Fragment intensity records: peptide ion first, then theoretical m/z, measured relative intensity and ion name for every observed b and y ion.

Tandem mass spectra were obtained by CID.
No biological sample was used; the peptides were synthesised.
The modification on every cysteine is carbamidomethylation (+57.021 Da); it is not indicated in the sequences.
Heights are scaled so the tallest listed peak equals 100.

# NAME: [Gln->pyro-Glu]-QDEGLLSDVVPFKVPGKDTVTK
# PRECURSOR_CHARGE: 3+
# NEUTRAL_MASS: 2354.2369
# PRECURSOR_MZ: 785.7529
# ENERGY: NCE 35
# mass	Abundance	Annotation
374.714	1	y7(2+)
413.130	20	b4
423.240	5	y8(2+)
448.277	3	y4
472.774	5	y9(2+)
526.214	21	b5
536.822	2	y10(2+)
563.304	1	y5
610.356	3	y11(2+)
639.298	12	b6
658.882	24	y12(2+)
706.359	1	b13(2+)
708.417	15	y13(2+)
726.330	4	b7
748.420	3	y7
755.893	2	b14(2+)
757.951	19	y14(2+)
804.419	1	b15(2+)
815.464	20	y15(2+)
841.357	5	b8
845.473	20	y8
858.980	100	y16(2+)
915.522	93	y17(2+)
940.426	5	b9
944.541	4	y9
954.491	4	b18(2+)
972.064	3	y18(2+)
1000.575	5	y19(2+)
1039.494	5	b10
1072.636	2	y10
1316.757	4	y12
1510.779	2	b14

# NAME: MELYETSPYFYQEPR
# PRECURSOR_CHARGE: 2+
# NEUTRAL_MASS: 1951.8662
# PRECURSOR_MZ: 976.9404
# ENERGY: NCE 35
# mass	Abundance	Annotation
374.174	3	b3
401.214	5	y3
529.273	7	y4
537.238	2	b4
666.280	6	b5
692.336	28	y5
708.825	2	y11(2+)
767.328	9	b6
790.357	4	y12(2+)
839.405	11	y6
846.899	5	y13(2+)
854.360	18	b7
911.420	2	y14(2+)
951.413	2	b8
1002.468	3	y7
1099.521	100	y8
1114.476	4	b9
1186.553	39	y9
1261.545	11	b10
1287.600	31	y10
1416.643	15	y11
1424.608	6	b11
1552.667	7	b12
1579.706	8	y12
1681.709	10	b13

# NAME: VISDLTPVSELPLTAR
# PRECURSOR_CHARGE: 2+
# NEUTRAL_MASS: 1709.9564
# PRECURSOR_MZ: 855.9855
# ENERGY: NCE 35
# mass	Abundance	Annotation
347.204	2	y3
415.219	4	b4
528.303	4	b5
541.814	3	y10(2+)
557.341	27	y5
592.338	1	y11(2+)
629.350	15	b6
670.425	9	y6
749.909	3	y14(2+)
799.467	5	y7
825.472	5	b8
886.499	13	y8
912.504	1	b9
985.568	2	y9
1041.546	4	b10
1082.620	100	y10
1154.630	12	b11
1183.668	21	y11
1296.752	2	y12
1364.767	2	b13
1465.815	1	b14
1498.811	2	y14
1536.852	1	b15

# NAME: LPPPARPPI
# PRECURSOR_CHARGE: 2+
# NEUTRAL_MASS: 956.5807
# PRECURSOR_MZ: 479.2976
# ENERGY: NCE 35
# mass	Abundance	Annotation
211.144	22	b2
308.197	4	b3
326.207	4	y3
374.229	100	y7(2+)
405.250	2	b4
413.750	9	b8(2+)
422.756	44	y8(2+)
553.346	1	y5
650.398	10	y6
747.451	81	y7
826.493	3	b8

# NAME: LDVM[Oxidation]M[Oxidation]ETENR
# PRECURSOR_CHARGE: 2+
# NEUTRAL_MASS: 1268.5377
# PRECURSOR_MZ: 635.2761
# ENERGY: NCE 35
# mass	Abundance	Annotation
229.118	3	b2
289.162	18	y2
328.187	7	b3
418.204	15	y3
471.686	29	y7(2+)
475.222	11	b4
519.252	28	y4
521.221	100	y8(2+)
578.734	19	y9(2+)
622.258	7	b5
648.295	19	y5
751.300	11	b6
795.330	42	y6
852.348	6	b7
942.366	35	y7
981.390	10	b8
1041.434	8	y8
1095.433	4	b9
1156.461	4	y9